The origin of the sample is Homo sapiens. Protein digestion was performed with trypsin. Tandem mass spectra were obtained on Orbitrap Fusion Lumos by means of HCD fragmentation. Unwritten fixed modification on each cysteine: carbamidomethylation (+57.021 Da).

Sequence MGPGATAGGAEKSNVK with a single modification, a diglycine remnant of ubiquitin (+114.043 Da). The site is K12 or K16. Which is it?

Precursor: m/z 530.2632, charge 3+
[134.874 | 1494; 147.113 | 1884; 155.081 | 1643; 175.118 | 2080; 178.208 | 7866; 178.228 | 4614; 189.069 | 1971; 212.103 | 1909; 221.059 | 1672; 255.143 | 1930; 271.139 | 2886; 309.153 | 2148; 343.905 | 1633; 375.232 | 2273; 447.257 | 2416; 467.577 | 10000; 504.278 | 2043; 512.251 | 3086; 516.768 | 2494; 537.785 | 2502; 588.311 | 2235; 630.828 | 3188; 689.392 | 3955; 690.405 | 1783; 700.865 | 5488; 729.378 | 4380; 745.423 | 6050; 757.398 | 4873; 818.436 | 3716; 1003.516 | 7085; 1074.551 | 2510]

Modified at K12: MGPGATAGGAEK(gg)SNVK. Looking at y1 at 147.113 and y4 at 447.257, the match is with K12, not with K16.

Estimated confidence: 99%
Fragment ions:
147.113  y1
189.069  b2
212.103  GPG internal
447.257  y4
467.577  y14³⁺
537.785  y10²⁺
588.311  y11²⁺
689.392  y5
700.865  y14²⁺
729.378  y15²⁺
818.436  y6
1003.516  y9
1074.551  y10